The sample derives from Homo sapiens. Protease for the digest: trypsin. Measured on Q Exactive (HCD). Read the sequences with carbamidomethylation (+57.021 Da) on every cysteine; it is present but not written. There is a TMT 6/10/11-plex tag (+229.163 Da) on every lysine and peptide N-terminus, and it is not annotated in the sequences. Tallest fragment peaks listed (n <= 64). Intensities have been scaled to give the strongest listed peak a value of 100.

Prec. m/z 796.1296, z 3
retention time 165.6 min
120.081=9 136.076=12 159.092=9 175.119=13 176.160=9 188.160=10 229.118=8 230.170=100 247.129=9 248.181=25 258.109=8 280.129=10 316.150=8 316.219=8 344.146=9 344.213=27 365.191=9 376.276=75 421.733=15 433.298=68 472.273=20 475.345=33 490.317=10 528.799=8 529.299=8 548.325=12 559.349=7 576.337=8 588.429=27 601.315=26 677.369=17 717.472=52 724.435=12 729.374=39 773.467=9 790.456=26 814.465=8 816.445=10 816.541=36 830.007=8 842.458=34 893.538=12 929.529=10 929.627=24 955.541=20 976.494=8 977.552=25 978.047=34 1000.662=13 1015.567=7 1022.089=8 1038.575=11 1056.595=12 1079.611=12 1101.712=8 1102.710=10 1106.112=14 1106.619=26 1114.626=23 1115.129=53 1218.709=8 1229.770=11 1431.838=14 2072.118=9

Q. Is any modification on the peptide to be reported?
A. No modification to report.

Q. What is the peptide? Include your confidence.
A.
1. NQEQLLTLASILREDGK (99%)

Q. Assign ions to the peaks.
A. 230.170 -> cleaved tag, 316.219 -> a1, 344.213 -> b1, 376.276 -> y1, 433.298 -> y2, 472.273 -> b2, 548.325 -> y3, 601.315 -> b3, 677.369 -> y4, 729.374 -> b4, 790.456 -> precursor-NH3³⁺, 814.465 -> a5, 816.445 -> y5-NH3, 842.458 -> b5, 893.538 -> y14²⁺, 929.529 -> y6-NH3, 955.541 -> b6, 977.552 -> b15²⁺, 978.047 -> b15²⁺+i, 1022.089 -> y16²⁺, 1038.575 -> b7-H2O, 1056.595 -> b7, 1431.838 -> y11

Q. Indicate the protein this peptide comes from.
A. Heme-binding protein 2 (HEBP2, Q9Y5Z4), residues 151 to 167.

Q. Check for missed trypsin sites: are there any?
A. The number of missed sites is 1: after R13.

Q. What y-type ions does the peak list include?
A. y1, y2, y3, y4, y11, y14 and y16.

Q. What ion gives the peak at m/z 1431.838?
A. Ion y11 is the peak at m/z 1431.838: the last 11 residues (TLASILREDGK), charge 1+.